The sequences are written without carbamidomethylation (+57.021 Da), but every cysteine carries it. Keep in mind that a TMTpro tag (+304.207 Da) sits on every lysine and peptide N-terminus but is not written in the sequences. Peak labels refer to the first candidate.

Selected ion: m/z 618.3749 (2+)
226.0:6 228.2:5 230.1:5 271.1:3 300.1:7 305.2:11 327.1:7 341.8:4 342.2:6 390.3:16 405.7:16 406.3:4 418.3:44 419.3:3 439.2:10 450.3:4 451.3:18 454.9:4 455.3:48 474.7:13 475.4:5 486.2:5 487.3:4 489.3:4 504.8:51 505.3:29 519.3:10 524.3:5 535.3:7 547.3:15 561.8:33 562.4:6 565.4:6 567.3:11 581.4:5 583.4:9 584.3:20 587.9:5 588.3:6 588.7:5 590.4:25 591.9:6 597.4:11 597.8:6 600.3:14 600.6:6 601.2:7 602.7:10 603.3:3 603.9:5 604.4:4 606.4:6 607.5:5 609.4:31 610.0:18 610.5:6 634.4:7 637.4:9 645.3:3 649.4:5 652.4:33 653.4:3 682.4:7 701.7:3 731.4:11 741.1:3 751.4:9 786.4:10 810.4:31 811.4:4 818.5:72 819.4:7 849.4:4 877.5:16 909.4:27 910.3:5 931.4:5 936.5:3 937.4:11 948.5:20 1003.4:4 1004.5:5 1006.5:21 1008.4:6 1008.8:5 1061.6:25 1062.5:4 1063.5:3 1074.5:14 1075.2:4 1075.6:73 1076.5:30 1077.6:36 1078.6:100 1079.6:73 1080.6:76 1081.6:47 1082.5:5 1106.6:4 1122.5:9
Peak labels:
m/z 342.2: y3-NH3
m/z 390.3: a1
m/z 418.3: b1
m/z 419.3: b1 13C
m/z 505.3: b2
m/z 567.3: y5-NH3
m/z 584.3: y5
m/z 609.4: precursor-H2O++
m/z 634.4: b3-H2O
m/z 652.4: b3
m/z 653.4: b3 13C
m/z 731.4: y6
m/z 818.5: y7
m/z 819.4: y7 13C
m/z 877.5: b5
m/z 948.5: b6
m/z 1061.6: b7
m/z 1062.5: b7 13C
Best match: ISFPQALR
Certainty: 99%
Modified residues: only the fixed ones | Formula: C51[13C]7H95N13[15N]2O14 | Theoretical neutral mass: 1234.7358 Da | Precursor error: -0.5 ppm | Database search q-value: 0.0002

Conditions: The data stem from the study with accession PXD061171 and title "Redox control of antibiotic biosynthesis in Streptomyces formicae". The sample was obtained from Streptomyces formicae. The peptides result from digestion with trypsin. Data were collected with CID fragmentation on Orbitrap Eclipse. The fragment scans are low resolution (about ±0.5 m/z).